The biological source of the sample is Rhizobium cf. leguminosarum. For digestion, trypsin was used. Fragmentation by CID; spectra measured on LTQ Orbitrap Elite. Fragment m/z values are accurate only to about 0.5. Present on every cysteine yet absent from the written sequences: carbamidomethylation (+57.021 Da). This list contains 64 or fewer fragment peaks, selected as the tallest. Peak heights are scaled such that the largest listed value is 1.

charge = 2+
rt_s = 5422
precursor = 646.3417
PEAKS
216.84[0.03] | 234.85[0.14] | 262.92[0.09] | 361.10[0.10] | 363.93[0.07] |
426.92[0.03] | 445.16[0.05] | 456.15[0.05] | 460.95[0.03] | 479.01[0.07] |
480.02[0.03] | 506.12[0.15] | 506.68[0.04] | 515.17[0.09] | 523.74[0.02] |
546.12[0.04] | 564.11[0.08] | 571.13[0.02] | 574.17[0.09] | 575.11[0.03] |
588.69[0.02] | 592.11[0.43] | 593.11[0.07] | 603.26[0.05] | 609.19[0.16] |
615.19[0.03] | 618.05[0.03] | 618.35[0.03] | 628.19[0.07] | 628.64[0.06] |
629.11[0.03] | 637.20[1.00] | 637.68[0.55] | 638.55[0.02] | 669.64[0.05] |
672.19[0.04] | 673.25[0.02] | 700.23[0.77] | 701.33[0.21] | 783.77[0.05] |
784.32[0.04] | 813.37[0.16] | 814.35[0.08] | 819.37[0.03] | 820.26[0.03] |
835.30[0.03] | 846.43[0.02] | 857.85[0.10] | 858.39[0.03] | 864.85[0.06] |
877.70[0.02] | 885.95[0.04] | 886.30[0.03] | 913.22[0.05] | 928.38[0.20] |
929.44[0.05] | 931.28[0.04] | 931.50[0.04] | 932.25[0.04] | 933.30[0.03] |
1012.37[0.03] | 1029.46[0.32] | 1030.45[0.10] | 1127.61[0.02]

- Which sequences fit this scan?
  1) DFTDLPEITLK [very strong]

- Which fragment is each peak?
  234.85 [a(2)], 262.92 [b(2)], 361.10 [y(3)], 363.93 [b(3)], 460.95 [b(4)-H2O], 479.01 [b(4)], 480.02 [b(4) isotope], 506.12 [y(9)-H2O 2+], 515.17 [y(9) 2+], 564.11 [a(5)], 574.17 [b(5)-H2O], 575.11 [b(5)-H2O isotope], 588.69 [y(10) 2+], 592.11 [b(5)], 593.11 [b(5) isotope], 603.26 [y(5)], 637.20 [parent-H2O 2+], 700.23 [y(6)], 701.33 [y(6) isotope], 813.37 [y(7)], 814.35 [y(7) isotope], 913.22 [b(8)-H2O], 928.38 [y(8)], 929.44 [y(8) isotope], 931.28 [b(8)], 1012.37 [y(9)-NH3], 1029.46 [y(9)], 1030.45 [y(9) isotope]